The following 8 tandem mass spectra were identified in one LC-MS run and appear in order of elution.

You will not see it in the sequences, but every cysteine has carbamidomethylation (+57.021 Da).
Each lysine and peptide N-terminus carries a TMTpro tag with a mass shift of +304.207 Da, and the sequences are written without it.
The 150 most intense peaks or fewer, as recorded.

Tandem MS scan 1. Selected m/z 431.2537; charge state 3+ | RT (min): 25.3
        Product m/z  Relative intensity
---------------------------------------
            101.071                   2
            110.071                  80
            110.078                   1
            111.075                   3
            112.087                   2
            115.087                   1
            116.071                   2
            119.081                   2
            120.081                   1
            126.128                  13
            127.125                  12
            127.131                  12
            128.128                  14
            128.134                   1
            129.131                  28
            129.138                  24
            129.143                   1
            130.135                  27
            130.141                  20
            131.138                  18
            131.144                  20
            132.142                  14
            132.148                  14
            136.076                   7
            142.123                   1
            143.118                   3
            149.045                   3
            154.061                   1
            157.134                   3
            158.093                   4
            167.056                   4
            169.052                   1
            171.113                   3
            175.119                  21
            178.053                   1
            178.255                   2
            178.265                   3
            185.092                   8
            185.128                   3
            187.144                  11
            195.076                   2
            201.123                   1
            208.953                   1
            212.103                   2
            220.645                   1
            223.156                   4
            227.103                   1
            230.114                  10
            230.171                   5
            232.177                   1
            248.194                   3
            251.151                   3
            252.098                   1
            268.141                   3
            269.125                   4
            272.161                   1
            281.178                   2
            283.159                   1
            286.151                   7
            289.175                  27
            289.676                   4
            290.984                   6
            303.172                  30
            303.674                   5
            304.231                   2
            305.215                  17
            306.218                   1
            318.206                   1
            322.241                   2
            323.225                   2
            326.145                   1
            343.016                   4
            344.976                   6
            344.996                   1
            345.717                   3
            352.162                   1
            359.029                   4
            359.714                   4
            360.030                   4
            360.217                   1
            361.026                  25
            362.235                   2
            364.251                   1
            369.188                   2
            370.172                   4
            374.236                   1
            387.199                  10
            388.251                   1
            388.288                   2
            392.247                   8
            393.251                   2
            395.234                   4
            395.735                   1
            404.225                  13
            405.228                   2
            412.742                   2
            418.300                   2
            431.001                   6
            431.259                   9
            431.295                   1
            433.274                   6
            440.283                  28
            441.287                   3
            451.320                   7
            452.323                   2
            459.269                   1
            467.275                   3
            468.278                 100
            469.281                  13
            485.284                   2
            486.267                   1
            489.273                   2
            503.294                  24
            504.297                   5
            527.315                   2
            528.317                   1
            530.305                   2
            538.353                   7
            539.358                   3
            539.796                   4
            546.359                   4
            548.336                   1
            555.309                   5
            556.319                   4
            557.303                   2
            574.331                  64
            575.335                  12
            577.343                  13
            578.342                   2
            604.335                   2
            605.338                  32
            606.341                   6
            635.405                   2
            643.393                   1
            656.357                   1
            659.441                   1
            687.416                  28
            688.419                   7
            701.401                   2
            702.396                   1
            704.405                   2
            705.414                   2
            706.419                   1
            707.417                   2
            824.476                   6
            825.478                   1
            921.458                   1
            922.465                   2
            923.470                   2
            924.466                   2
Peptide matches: {"YHLAVTQR": "99%"}
Protein: Amine oxidase [copper-containing] 3 (Aoc3, O70423)
Protein positions: 630-637
Protein's organism: Mus musculus
Peaks accounted for: y1+ +R at 175.12, y3+ +TQ at 404.23, y4+ +V at 503.29, y5+ +A at 574.33, y6+ +L at 687.42, y7+ +H at 824.48, y7++ at 412.74, b1+ +Y at 468.28, b2+ +H at 605.34, b3++ +L at 359.71, b4++ +A at 395.23, y1-NH3+ at 158.09, y2-NH3+ at 286.15, y3-NH3+ at 387.20, y4-H2O+ at 485.28, y4-NH3+ at 486.27, y5-NH3+ at 557.30, a1+ at 440.28, a2+ at 577.34, internal-AV-CO at 143.12, internal-LA-CO at 157.13, internal-AV at 171.11, internal-LA at 185.13, internal-VT at 201.12, internal-TQ-H2O at 212.10, internal-HL-CO at 223.16, internal-TQ at 230.11, internal-HL at 251.15, internal-AVT at 272.16, imm. Q at 101.07, imm. H at 110.07, imm. R-NH3 at 112.09, imm. Y at 136.08, whole tag at 305.22, tag reporter at 126.13, tag reporter at 127.13, tag reporter at 127.13, tag reporter at 128.13, tag reporter at 128.13, tag reporter at 129.13, tag reporter at 129.14, tag reporter at 129.14, tag reporter at 130.14, tag reporter at 130.14, tag reporter at 131.14, tag reporter at 131.14, tag reporter at 132.14, tag reporter at 132.15, imm. H isotope at 111.08, whole tag isotope at 306.22, b3++ isotope at 360.22, b4++ isotope at 395.74, y3+ isotope at 405.23, a1+ isotope at 441.29, b1+ isotope at 469.28, y4+ isotope at 504.30, y5+ isotope at 575.34, a2+ isotope at 578.34, b2+ isotope at 606.34, y6+ isotope at 688.42, y7+ isotope at 825.48

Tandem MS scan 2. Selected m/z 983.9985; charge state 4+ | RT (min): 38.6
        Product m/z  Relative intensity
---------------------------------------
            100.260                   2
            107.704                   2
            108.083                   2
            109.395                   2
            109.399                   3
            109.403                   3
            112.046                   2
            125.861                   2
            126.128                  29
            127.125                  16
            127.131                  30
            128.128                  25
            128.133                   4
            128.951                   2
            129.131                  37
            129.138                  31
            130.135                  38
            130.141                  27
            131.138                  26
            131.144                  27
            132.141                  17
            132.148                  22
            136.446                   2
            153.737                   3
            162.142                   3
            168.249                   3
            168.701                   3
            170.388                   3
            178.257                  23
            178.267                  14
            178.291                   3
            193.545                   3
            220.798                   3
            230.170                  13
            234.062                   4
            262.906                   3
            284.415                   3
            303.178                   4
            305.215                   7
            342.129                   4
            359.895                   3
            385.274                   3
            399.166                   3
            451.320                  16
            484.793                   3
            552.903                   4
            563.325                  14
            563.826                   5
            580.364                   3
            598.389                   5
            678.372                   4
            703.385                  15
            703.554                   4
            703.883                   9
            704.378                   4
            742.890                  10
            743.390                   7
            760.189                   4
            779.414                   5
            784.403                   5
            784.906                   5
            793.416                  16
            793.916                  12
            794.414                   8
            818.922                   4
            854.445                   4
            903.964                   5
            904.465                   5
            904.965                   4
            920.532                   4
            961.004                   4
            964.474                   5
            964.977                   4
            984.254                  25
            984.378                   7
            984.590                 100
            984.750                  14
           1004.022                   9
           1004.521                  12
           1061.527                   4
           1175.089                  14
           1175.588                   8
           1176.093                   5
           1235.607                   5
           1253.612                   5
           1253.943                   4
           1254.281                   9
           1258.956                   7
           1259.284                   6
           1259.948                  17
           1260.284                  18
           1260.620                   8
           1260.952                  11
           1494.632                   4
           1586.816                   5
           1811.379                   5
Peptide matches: {"SKEGDTEETPEDSLTAGGDTGGREPVEEK": "90%"}
Protein: General transcription factor 3C polypeptide 4 (Gtf3c4, Q8BMQ2)
Protein positions: 635-663
Protein's organism: Mus musculus
Peaks accounted for: y1+ +K at 451.32, y2+ +E at 580.36, y10++ at 703.39, y15++ at 903.96, y17++ +SL at 1004.02, y18++ +D at 1061.53, b5++ at 563.33, b7++ +TE at 678.37, b8++ +E at 742.89, b9++ +T at 793.42, b9-H2O++ at 784.40, internal-PED at 342.13, whole tag at 305.22, tag reporter at 126.13, tag reporter at 127.13, tag reporter at 127.13, tag reporter at 128.13, tag reporter at 128.13, tag reporter at 129.13, tag reporter at 129.14, tag reporter at 130.14, tag reporter at 130.14, tag reporter at 131.14, tag reporter at 131.14, tag reporter at 132.14, tag reporter at 132.15, b5++ isotope at 563.83, y10++ isotope at 703.88, y10++ 2nd isotope at 704.38, b8++ isotope at 743.39, b9-H2O++ isotope at 784.91, b9++ isotope at 793.92, b9++ 2nd isotope at 794.41, y15++ isotope at 904.47, y15++ 2nd isotope at 904.97, y17++ isotope at 1004.52

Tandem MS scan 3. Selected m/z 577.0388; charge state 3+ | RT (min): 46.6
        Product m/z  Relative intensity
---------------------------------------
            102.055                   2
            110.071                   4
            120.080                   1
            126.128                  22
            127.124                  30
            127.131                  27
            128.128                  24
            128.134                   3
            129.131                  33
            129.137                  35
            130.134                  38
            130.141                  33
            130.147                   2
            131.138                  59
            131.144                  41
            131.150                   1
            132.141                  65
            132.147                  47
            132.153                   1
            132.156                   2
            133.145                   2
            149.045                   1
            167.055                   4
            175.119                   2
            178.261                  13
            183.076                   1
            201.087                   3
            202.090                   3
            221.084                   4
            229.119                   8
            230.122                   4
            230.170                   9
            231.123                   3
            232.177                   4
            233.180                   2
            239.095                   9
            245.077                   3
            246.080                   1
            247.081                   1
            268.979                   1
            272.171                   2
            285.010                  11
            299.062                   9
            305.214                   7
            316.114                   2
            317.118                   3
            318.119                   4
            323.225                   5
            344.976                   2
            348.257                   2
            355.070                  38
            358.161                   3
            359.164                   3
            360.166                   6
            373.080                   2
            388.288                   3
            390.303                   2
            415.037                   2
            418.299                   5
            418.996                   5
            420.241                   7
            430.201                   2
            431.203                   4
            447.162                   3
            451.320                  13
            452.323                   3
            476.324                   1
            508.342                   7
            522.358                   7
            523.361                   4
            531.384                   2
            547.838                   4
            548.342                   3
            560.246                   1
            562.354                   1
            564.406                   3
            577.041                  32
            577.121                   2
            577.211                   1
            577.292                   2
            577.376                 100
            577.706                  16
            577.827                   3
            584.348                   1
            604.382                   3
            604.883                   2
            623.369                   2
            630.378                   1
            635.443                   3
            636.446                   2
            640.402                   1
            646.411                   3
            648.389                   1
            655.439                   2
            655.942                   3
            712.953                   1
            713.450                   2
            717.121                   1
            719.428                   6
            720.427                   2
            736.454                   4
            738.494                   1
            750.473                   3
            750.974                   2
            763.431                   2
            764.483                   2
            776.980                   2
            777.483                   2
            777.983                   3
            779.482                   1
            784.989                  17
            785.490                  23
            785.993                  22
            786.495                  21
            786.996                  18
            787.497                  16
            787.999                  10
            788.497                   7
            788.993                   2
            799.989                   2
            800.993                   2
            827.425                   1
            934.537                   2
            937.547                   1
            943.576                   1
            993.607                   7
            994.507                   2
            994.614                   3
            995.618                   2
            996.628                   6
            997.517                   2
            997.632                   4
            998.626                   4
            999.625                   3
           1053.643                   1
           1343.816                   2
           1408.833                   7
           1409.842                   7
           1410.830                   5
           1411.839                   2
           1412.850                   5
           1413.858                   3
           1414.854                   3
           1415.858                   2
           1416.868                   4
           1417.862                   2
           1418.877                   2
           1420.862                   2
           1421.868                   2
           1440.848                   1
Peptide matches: {"DIKEIAK": "90%"}
Protein: Adenosine kinase (Adk, P55264)
Protein positions: 256-262
Protein's organism: Mus musculus
Peaks accounted for: y1+ +K at 451.32, y2+ +A at 522.36, y3+ +I at 635.44, y4+ +E at 764.48, y6++ +IK at 655.44, b1+ +D at 420.24, b4++ +IKE at 547.84, b5++ +I at 604.38, precursor+++ at 577.04, imm. E at 102.06, whole tag at 305.21, tag reporter at 126.13, tag reporter at 127.12, tag reporter at 127.13, tag reporter at 128.13, tag reporter at 128.13, tag reporter at 129.13, tag reporter at 129.14, tag reporter at 130.13, tag reporter at 130.14, tag reporter at 130.15, tag reporter at 131.14, tag reporter at 131.14, tag reporter at 131.15, tag reporter at 132.14, tag reporter at 132.15, tag reporter at 132.15, tag reporter at 133.15, y1+ isotope at 452.32, y2+ isotope at 523.36, b4++ isotope at 548.34, b5++ isotope at 604.88, y3+ isotope at 636.45, y6++ isotope at 655.94

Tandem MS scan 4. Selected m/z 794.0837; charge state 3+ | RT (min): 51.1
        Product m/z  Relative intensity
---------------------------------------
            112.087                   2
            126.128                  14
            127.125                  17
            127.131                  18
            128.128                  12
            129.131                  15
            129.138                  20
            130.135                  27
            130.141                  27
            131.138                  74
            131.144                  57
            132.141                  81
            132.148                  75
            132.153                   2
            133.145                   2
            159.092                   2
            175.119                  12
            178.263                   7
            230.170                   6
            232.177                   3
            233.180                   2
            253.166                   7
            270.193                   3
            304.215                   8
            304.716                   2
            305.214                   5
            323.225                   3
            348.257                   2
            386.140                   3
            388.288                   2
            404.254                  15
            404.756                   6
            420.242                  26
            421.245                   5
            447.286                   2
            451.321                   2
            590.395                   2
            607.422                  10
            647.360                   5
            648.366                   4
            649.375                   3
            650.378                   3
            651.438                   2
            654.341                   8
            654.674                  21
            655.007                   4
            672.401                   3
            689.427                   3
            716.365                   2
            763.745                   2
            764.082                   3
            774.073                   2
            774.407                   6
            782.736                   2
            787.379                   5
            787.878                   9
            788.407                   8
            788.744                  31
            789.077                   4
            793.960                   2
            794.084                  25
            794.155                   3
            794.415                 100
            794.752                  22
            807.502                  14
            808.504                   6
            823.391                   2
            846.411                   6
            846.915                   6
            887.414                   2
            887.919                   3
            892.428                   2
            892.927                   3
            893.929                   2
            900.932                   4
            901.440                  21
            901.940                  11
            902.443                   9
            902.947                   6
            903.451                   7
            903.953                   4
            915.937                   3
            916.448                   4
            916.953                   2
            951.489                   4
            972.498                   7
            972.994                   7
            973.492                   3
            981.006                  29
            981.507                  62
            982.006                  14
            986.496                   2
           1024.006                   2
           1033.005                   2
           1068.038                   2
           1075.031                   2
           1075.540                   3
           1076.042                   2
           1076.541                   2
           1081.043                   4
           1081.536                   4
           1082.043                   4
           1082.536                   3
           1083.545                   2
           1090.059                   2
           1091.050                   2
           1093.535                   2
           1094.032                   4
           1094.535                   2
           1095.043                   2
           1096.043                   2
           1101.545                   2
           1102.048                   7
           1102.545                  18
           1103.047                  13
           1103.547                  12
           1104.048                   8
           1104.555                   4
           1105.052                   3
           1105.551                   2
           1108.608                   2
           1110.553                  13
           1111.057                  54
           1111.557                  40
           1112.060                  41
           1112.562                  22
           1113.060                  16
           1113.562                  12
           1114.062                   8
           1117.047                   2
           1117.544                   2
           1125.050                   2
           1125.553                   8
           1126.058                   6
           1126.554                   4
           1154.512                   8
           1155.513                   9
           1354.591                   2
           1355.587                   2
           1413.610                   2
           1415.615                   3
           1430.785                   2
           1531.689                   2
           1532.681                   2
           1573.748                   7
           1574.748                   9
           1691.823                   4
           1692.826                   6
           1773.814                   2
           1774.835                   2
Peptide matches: {"DIRPYCYWDAEKR": "99%"}
Protein: Aspartate aminotransferase, cytoplasmic (Got1, P05201)
Protein positions: 155-167
Protein's organism: Mus musculus
Peaks accounted for: y1+ +R at 175.12, y2+ +K at 607.42, y2++ at 304.22, y4+ +AE at 807.50, y4++ at 404.25, y6+ +WD at 1108.61, y10+ at 1691.82, y10++ at 846.41, y12++ +IR at 981.01, y12+++ at 654.34, b1+ +D at 420.24, b3+ +IR at 689.43, b9+ at 1573.75, b9++ at 787.38, b11+ +AE at 1773.81, b11++ at 887.41, y2-NH3+ at 590.40, y12-NH3++ at 972.50, b3-NH3+ at 672.40, precursor-NH3+++ at 788.41, precursor+++ at 794.08, imm. R-NH3 at 112.09, imm. W at 159.09, whole tag at 305.21, tag reporter at 126.13, tag reporter at 127.13, tag reporter at 127.13, tag reporter at 128.13, tag reporter at 129.13, tag reporter at 129.14, tag reporter at 130.14, tag reporter at 130.14, tag reporter at 131.14, tag reporter at 131.14, tag reporter at 132.14, tag reporter at 132.15, tag reporter at 132.15, tag reporter at 133.15, y2++ isotope at 304.72, y4++ isotope at 404.76, b1+ isotope at 421.25, b9++ isotope at 787.88, y4+ isotope at 808.50, y10++ isotope at 846.92, b11++ isotope at 887.92, y12-NH3++ isotope at 972.99, y12-NH3++ 2nd isotope at 973.49, y12++ isotope at 981.51, y12++ 2nd isotope at 982.01, b9+ isotope at 1574.75, y10+ isotope at 1692.83

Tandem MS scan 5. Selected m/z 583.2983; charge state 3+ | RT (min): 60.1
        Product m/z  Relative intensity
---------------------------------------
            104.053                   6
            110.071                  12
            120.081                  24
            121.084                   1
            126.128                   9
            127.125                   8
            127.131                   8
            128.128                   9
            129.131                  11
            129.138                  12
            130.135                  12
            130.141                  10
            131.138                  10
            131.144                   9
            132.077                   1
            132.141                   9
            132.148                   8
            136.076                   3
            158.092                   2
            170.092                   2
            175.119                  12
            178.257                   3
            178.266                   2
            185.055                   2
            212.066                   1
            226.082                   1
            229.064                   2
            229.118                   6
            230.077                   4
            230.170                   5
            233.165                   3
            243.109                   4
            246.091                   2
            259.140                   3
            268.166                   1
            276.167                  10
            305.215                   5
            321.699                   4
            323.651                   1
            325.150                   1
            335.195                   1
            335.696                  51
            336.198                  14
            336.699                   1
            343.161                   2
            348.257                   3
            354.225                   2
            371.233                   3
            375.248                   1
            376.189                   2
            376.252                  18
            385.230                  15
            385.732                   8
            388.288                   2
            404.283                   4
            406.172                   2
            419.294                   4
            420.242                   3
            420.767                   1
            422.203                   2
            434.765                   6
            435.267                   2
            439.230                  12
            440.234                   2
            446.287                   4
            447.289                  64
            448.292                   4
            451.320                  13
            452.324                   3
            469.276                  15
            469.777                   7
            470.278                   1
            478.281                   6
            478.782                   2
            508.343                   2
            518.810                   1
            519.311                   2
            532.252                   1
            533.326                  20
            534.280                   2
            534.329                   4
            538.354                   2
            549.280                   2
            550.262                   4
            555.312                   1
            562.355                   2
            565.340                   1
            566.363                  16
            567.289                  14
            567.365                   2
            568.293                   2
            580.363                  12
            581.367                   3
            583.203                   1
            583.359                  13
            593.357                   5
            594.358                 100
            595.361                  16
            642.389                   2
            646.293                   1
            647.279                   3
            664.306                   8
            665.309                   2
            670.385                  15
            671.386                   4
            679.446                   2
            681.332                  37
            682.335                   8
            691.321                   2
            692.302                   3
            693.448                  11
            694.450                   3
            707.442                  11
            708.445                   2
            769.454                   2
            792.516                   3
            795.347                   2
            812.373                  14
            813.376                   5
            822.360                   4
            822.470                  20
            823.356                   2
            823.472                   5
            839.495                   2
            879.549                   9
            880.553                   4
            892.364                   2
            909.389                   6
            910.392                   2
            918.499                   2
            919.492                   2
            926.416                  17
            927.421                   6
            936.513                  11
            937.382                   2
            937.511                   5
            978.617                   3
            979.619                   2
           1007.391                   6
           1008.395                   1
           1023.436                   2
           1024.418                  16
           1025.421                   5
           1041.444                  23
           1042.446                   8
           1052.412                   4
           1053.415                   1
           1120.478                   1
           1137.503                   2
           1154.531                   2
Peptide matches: {"AAFIDNMNQYTR": "99%"}
Protein: Kynurenine--oxoglutarate transaminase 3 (Kyat3, Q71RI9)
Protein positions: 89-100
Protein's organism: Mus musculus
Peaks accounted for: y1+ +R at 175.12, y2+ +T at 276.17, y3+ +Y at 439.23, y4+ +Q at 567.29, y5+ +N at 681.33, y6+ +M at 812.37, y7+ +N at 926.42, y8+ +D at 1041.44, y9+ +I at 1154.53, b1+ +A at 376.25, b2+ +A at 447.29, b3+ +F at 594.36, b4+ +I at 707.44, b5+ +D at 822.47, b6+ +N at 936.51, y1-NH3+ at 158.09, y2-NH3+ at 259.14, y3-NH3+ at 422.20, y4-H2O+ at 549.28, y4-NH3+ at 550.26, y5-NH3+ at 664.31, y6-NH3+ at 795.35, y7-NH3+ at 909.39, y8-H2O+ at 1023.44, y8-NH3+ at 1024.42, y9-NH3+ at 1137.50, b6-H2O+ at 918.50, b6-NH3+ at 919.49, a1+ at 348.26, a2+ at 419.29, a3+ at 566.36, a4+ at 679.45, internal-ID at 229.12, internal-DN at 230.08, internal-NQ at 243.11, internal-NM at 246.09, internal-IDN at 343.16, internal-FID at 376.19, internal-NQY at 406.17, imm. M at 104.05, imm. F at 120.08, imm. Y at 136.08, whole tag at 305.22, tag reporter at 126.13, tag reporter at 127.13, tag reporter at 127.13, tag reporter at 128.13, tag reporter at 129.13, tag reporter at 129.14, tag reporter at 130.14, tag reporter at 130.14, tag reporter at 131.14, tag reporter at 131.14, tag reporter at 132.14, tag reporter at 132.15, imm. F isotope at 121.08, y3+ isotope at 440.23, b2+ isotope at 448.29, a3+ isotope at 567.37, y4+ isotope at 568.29, b3+ isotope at 595.36, y5-NH3+ isotope at 665.31, y5+ isotope at 682.34, b4+ isotope at 708.45, y6+ isotope at 813.38, b5+ isotope at 823.47, y7-NH3+ isotope at 910.39, y7+ isotope at 927.42, b6+ isotope at 937.51, y8-NH3+ isotope at 1025.42, y8+ isotope at 1042.45
Likely interfering peptide: VEHVVSVLEK/3 at m/z 583.03, with y1+ at 451.32, b2+ at 533.33, y2+ at 580.36, b3+ at 670.39, y3+ at 693.45, b4+ at 769.45, y4+ at 792.52, y5+ at 879.55, y6+ at 978.62

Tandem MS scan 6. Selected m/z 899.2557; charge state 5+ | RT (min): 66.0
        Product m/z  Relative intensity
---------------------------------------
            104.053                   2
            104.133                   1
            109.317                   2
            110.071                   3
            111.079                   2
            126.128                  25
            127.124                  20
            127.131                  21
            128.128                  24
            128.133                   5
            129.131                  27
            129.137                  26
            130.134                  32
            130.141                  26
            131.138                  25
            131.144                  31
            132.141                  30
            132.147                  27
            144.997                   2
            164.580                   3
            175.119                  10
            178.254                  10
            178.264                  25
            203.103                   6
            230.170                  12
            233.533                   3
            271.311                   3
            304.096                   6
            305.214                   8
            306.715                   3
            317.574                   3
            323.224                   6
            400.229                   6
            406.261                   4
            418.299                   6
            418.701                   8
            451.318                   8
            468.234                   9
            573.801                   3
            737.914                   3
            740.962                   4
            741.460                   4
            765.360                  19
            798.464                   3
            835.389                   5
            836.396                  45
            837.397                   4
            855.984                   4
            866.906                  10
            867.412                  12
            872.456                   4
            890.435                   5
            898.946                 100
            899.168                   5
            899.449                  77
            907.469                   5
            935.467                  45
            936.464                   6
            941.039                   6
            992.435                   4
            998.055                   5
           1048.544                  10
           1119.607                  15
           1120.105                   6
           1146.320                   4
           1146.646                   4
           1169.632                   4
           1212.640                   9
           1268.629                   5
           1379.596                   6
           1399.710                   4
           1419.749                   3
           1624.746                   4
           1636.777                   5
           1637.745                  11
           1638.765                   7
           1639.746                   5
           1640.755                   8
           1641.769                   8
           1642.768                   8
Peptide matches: {"TDEDAVLMDGLTESDTASVNENGLDDSEKKPQR": "90%"}
Protein: RNA-binding protein FXR1 (Fxr1, Q61584)
Protein positions: 540-572
Protein's organism: Mus musculus
Peaks accounted for: y1+ +R at 175.12, y3+ +PQ at 400.23, y7++ at 740.96, y8++ +D at 798.46, y9++ +D at 855.98, y11++ +GL at 941.04, y12++ +N at 998.06, y14++ +NE at 1119.61, y16++ +SV at 1212.64, y20++ at 1399.71, b1+ +T at 406.26, b4+ +DED at 765.36, b5+ +A at 836.40, b6+ +V at 935.47, b7+ +L at 1048.54, a6+ at 907.47, internal-MDG at 304.10, imm. M at 104.05, whole tag at 305.21, tag reporter at 126.13, tag reporter at 127.12, tag reporter at 127.13, tag reporter at 128.13, tag reporter at 128.13, tag reporter at 129.13, tag reporter at 129.14, tag reporter at 130.13, tag reporter at 130.14, tag reporter at 131.14, tag reporter at 131.14, tag reporter at 132.14, tag reporter at 132.15, y7++ isotope at 741.46, b5+ isotope at 837.40, b6+ isotope at 936.46, y14++ isotope at 1120.11

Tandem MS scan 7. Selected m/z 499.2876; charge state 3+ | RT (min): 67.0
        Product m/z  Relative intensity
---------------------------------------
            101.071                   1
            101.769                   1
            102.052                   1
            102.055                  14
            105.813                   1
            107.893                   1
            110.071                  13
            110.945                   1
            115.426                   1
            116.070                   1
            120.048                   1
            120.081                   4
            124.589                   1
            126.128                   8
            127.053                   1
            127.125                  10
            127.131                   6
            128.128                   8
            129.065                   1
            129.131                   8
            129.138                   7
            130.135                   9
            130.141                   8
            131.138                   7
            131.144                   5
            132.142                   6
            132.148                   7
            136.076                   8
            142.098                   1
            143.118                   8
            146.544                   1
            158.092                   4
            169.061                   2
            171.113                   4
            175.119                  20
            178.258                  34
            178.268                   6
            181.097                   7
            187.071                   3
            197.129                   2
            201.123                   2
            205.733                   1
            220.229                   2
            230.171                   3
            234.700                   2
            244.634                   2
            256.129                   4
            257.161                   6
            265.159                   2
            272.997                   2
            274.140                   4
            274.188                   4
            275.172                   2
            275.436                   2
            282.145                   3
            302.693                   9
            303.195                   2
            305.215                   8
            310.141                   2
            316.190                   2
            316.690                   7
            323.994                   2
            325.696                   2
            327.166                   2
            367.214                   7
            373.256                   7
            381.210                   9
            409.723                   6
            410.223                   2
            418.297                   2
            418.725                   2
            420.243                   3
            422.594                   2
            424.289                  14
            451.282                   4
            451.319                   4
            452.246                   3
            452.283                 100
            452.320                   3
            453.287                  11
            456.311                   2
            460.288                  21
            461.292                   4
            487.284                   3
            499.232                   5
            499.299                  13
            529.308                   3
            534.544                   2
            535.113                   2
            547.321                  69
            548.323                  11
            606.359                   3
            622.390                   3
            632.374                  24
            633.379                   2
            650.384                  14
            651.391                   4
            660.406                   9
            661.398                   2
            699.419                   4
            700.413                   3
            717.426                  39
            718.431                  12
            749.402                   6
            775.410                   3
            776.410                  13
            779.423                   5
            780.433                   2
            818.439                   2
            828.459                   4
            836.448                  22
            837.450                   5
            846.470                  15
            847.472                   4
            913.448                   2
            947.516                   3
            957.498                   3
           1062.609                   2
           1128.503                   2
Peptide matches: {"FPTEGLSSVVR": "99%"}
Protein: von Willebrand factor A domain-containing protein 8 (Vwa8, Q8CC88)
Protein positions: 989-999
Protein's organism: Mus musculus
Peaks accounted for: y1+ +R at 175.12, y2+ +V at 274.19, y3+ +V at 373.26, y4+ +S at 460.29, y5+ +S at 547.32, y6+ +L at 660.41, y7+ +G at 717.43, y8+ +E at 846.47, y9+ +T at 947.52, b1+ +F at 452.28, b3+ +PT at 650.38, b4+ +E at 779.42, b5+ +G at 836.45, y1-NH3+ at 158.09, y2-NH3+ at 257.16, y5-H2O+ at 529.31, y5-H2O++ at 265.16, y7-H2O+ at 699.42, y8-H2O+ at 828.46, b3-H2O+ at 632.37, b5-H2O+ at 818.44, a1+ at 424.29, a3+ at 622.39, internal-GL-CO at 143.12, internal-EG-H2O at 169.06, internal-GL at 171.11, internal-EG at 187.07, internal-LS at 201.12, internal-SSV-H2O at 256.13, internal-SSV at 274.14, imm. E at 102.06, imm. F at 120.08, whole tag at 305.22, tag reporter at 126.13, tag reporter at 127.13, tag reporter at 127.13, tag reporter at 128.13, tag reporter at 129.13, tag reporter at 129.14, tag reporter at 130.14, tag reporter at 130.14, tag reporter at 131.14, tag reporter at 131.14, tag reporter at 132.14, tag reporter at 132.15, b1+ isotope at 453.29, y4+ isotope at 461.29, y5+ isotope at 548.32, b3-H2O+ isotope at 633.38, b3+ isotope at 651.39, y7+ isotope at 718.43, b4+ isotope at 780.43, b5+ isotope at 837.45, y8+ isotope at 847.47

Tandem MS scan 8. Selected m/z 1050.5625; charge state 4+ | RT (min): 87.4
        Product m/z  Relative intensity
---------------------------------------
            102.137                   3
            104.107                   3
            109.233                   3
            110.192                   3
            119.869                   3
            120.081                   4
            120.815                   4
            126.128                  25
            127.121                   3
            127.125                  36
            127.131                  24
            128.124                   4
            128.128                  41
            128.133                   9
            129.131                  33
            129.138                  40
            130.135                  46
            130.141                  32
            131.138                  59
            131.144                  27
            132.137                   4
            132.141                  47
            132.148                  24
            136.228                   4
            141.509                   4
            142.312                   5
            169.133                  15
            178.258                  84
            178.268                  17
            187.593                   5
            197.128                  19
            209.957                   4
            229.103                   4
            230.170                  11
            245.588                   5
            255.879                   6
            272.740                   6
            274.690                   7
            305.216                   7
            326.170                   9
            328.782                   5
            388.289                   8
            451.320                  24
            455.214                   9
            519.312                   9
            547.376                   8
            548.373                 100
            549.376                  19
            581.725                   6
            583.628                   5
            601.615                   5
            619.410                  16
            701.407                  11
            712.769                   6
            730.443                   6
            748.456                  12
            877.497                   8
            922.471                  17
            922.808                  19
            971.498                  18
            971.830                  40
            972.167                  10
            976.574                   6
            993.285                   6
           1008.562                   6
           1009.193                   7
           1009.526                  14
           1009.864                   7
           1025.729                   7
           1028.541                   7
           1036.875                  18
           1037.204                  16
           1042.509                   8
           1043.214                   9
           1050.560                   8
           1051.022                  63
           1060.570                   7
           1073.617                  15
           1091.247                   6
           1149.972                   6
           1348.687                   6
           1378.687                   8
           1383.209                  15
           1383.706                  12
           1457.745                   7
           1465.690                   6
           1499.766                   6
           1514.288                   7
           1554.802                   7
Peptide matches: {"VDKATFMVGSYGPRPEEYEFLTPVEEAPK": "90%"}
Protein: Rho GDP-dissociation inhibitor 2 (Arhgdib, Q61599)
Protein positions: 135-163
Protein's organism: Mus musculus
Peaks accounted for: y1+ +K at 451.32, y2+ +P at 548.37, y2++ at 274.69, y3+ +A at 619.41, y4+ +E at 748.46, y5+ +E at 877.50, y7+ +PV at 1073.62, b2+ +VD at 519.31, b7++ at 701.41, b19++ at 1383.21, b19+++ at 922.47, b20+++ +F at 971.50, b21+++ +L at 1009.19, y4-H2O+ at 730.44, b22-H2O++ at 1554.80, precursor++++ at 1050.56, internal-PVE at 326.17, internal-PVEE at 455.21, imm. F at 120.08, whole tag at 305.22, tag reporter at 126.13, tag reporter at 127.12, tag reporter at 127.13, tag reporter at 127.13, tag reporter at 128.12, tag reporter at 128.13, tag reporter at 128.13, tag reporter at 129.13, tag reporter at 129.14, tag reporter at 130.14, tag reporter at 130.14, tag reporter at 131.14, tag reporter at 131.14, tag reporter at 132.14, tag reporter at 132.14, tag reporter at 132.15, y2+ isotope at 549.38, b19+++ isotope at 922.81, b20+++ isotope at 971.83, b20+++ 2nd isotope at 972.17, b21+++ isotope at 1009.53, b21+++ 2nd isotope at 1009.86, b19++ isotope at 1383.71

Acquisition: The sample comes from Mus musculus. Digestion enzyme: trypsin. Note that the data were acquired on Orbitrap Fusion Lumos with HCD fragmentation.